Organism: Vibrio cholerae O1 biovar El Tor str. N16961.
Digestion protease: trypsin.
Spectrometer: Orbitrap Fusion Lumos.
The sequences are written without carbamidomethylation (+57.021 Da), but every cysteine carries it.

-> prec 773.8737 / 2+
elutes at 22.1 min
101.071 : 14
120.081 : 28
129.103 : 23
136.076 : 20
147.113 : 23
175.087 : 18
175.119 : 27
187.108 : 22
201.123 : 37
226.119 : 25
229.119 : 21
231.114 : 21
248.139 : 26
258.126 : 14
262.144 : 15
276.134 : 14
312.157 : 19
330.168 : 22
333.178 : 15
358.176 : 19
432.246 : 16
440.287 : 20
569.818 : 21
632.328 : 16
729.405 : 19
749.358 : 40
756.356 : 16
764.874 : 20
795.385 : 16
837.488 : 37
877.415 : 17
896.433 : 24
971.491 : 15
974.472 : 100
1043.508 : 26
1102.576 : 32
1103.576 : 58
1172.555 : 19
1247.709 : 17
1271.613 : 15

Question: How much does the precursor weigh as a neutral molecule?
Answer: 1545.733 Da, which is the difference m/z − 1.00728 multiplied by 2.

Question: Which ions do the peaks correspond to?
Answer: y1 +K at 147.113; y2 +D at 262.144; y3 +A at 333.178; y4 +V at 432.246; y6 +AE at 632.328; y7 +Y at 795.385; y8 +T at 896.433; y9 +F at 1043.508; y10 +E at 1172.555; y11 +V at 1271.613; b2 +QF at 276.134; y1-H2O at 129.103; b2-H2O at 258.126; b3-NH3 at 358.176; a1 at 101.071; a2 at 248.139; precursor-H2O++ at 764.874; immonium F at 120.081; immonium Y at 136.076

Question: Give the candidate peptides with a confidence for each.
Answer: QFVEFTYAEVADK
Confidence: 99%